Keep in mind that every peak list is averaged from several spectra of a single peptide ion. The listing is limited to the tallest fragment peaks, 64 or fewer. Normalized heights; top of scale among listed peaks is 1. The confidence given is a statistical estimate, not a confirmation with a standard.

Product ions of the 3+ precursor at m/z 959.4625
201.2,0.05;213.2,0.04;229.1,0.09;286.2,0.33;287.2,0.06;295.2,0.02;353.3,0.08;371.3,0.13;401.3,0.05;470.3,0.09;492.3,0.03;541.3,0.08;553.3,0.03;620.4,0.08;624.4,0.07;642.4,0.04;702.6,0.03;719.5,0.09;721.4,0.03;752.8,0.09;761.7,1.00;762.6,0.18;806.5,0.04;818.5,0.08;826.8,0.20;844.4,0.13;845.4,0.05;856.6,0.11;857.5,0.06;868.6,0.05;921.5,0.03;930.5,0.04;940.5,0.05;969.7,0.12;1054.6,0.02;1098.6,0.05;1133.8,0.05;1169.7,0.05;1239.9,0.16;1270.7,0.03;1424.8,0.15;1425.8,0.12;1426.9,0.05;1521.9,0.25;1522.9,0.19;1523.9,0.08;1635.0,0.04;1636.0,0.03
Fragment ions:
492.3 → y4
620.4 → y5 +Q
719.5 → y6 +V
856.6 → y7 +H
1098.6 → y9 +EL
1169.7 → y10 +A
1270.7 → y11 +T
1424.8 → y13 +PG
1521.9 → y14 +P
761.7 → y14^2+
1635.0 → y15 +L
1133.8 → y22^2+
1239.9 → y24^2+ +PD
826.8 → y24^3+
229.1 → b2 +ID
286.2 → b3 +G
868.6 → b9
470.3 → b10^2+ +A
721.4 → b8-H2O
921.5 → b10-H2O
201.2 → a2
371.3 → a4
752.8 → y14-H2O^2+ or y14-NH3^2+
969.7 → y8 or y18^2+
857.5 → y7 13C
1425.8 → y13 13C
1522.9 → y14 13C
1636.0 → y15 13C
Peptide call: IDGLPDGAEATSDLPPGTAELHVQAMDR (confidence 99%)
Modifications: none | Monoisotopic mass: 2875.3658 Da | Share of listed intensity explained: 75%

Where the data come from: This one is from Zea mays. The data were collected using HCD fragmentation. Fragment m/z values are accurate only to about 0.5.